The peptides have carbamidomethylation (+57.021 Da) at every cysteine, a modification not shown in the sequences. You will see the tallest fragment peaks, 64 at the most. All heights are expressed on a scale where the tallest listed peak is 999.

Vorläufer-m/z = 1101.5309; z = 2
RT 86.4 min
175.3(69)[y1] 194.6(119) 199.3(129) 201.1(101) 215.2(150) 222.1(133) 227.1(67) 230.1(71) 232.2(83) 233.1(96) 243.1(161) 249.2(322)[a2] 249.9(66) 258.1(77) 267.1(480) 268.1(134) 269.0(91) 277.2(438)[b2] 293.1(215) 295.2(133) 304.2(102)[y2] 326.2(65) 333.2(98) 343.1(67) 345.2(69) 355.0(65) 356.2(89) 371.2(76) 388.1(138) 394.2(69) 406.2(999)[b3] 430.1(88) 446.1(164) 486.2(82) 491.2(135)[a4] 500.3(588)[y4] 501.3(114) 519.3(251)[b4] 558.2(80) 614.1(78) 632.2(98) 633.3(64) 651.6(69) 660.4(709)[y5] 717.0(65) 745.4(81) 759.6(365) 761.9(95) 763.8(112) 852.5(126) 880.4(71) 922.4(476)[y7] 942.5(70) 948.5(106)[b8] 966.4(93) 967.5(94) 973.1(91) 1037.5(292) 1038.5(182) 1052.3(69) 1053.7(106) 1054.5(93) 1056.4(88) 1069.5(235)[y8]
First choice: IYEIIDNSQGFYVCPVER
Conf.: 99%
Runners-up: none
Mods: only the fixed ones | Chemical formula: C99H148N24O31S | Calculated mass: 2201.0463 Da | Intensity explained: 43% | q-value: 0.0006 | Measured neutral mass: 2201.047 Da | Cleavage: one end was not made by the enzyme

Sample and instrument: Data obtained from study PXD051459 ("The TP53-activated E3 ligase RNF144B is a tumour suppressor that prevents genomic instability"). Sample origin: Mus musculus. The study asks which proteins the TP53 target E3 ubiquitin ligase RNF144B controls during suppression of transformation. Oncogene-expressing (E1A and HRas G12V) mouse embryonic fibroblasts carrying a control shRNA against Renilla luciferase or an shRNA against Rnf144b were compared by label-free steady-state proteomics in three biological replicates each. Sample details: material: oncogene-expressing (E1A, HRas G12V) mouse embryonic fibroblasts; genotype: control shRNA (Renilla); medium: DMEM with 10% FBS. The enzyme used for digestion was trypsin. The instrument was Orbitrap Eclipse, and the fragmentation method was HCD. MS2 resolution: low (0.5 m/z tolerance).